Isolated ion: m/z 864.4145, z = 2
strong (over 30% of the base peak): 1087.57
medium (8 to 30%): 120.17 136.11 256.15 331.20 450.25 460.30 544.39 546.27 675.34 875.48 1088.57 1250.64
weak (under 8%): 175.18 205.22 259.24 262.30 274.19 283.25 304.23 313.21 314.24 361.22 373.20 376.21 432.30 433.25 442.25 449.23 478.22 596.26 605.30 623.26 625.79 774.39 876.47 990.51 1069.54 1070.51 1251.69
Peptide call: SSVGFYPDTVEGNLSR
ID confidence: 99%
Alternative assignments: nothing close
Modifications: none
Elemental formula: C75H114N20O27
Calculated monoisotopic mass: 1726.8162 Da
From protein: Tail assembly-like protein (SPN3US_0157, G5DEQ0)
Protein positions: 95-110
Organism: Salmonella phage
Identified fragments: Imm-F (120.17), Imm-Y (136.11), b3-H2O (256.15), y2 (262.30), b3 (274.19), b4-H2O (313.21), b4 (331.20), a5 (450.25), b5-H2O (460.30), b5 (478.22), y10^2 (544.39), y5 (546.27), b6-H2O (623.26), y11^2 (625.79), y6 (675.34), y7 (774.39), y8 (875.48), y8 iso1 (876.47), y9 (990.51), y10-H2O (1069.54), y10-NH3 (1070.51), y10 (1087.57), y10 iso1 (1088.57), y11 (1250.64), y11 iso1 (1251.69)

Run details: Origin (species): Salmonella phage SPN3US. Sample conditions: material: cells; medium: M9CA medium with glucose. The sample was digested using trypsin. MS instrument: Orbitrap Fusion Lumos. Fragment masses are of low resolution, good to about 0.5 m/z.